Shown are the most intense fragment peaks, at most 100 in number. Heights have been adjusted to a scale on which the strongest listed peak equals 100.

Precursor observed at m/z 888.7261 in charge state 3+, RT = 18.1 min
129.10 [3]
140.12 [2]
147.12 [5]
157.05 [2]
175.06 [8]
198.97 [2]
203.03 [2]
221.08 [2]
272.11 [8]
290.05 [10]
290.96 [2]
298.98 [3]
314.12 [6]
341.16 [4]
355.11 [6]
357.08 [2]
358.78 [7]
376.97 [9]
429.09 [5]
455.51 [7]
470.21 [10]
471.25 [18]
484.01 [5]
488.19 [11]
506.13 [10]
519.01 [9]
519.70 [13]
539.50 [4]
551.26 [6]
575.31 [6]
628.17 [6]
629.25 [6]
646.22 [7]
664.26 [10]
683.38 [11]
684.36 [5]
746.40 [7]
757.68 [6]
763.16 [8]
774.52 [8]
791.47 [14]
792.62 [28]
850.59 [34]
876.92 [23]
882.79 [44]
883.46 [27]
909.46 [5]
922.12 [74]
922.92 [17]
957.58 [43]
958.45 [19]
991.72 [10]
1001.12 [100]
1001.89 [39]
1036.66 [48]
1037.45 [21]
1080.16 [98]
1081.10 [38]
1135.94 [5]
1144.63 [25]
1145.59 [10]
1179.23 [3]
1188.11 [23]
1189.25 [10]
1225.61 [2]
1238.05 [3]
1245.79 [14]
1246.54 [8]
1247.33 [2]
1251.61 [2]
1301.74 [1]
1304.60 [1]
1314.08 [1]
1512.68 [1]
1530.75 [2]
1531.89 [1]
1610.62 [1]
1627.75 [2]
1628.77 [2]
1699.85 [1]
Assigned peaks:
- 147.12: a(2)+
- 272.11: y(2)+
- 290.05: b(3)+
- 376.97: b(4)+
- 471.25: y(4)+
- 484.01: y(9)++
- 488.19: b(5)-H2O+
- 506.13: b(5)+
- 519.70: y(10)++
- 646.22: b(7)-H2O+
- 664.26: b(7)+
- 683.38: y(6)+
- 684.36: y(6)+ isotope
- 763.16: y(14)++
- 791.47: y(15)++
- 792.62: y(24)+++ or b(25)-H2O+++
- 882.79: parent-H2O+++
- 922.12: y(18)++
- 957.58: y(19)++
- 991.72: b(21)++
- 1001.12: y(20)++
- 1036.66: y(21)++
- 1080.16: y(22)++
- 1144.63: y(23)++
- 1179.23: y(24)-H2O++
- 1188.11: y(24)++ or b(25)-H2O++
- 1245.79: y(25)++ or b(26)++
- 1512.68: b(16)+
Call: SSDSESASASSSGSERDAGPEPDKAPR
Confidence: confident
Close rivals: none in contention
Modified residues: none
Chemical formula: C103H166N34O49
Calculated monoisotopic mass: 2663.1543 Da
Intensity explained: 61%
Cleavages seen: 15 of 26
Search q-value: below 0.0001
Protein's organism: Mus musculus
Neutral mass: 2663.156 Da
Order taken from the database: S1-D3, S14-R16, G19-E21, P22-D23, K24-A25, P26-R27

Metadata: The origin of the sample is Mus musculus. Sample conditions: strain: Swiss; material: brain synaptic membrane fraction; time: postnatal day 15. The enzyme used for digestion was trypsin. The instrument was Orbitrap Fusion, and the fragmentation method was HCD. The fragment scans are low resolution (about ±0.5 m/z).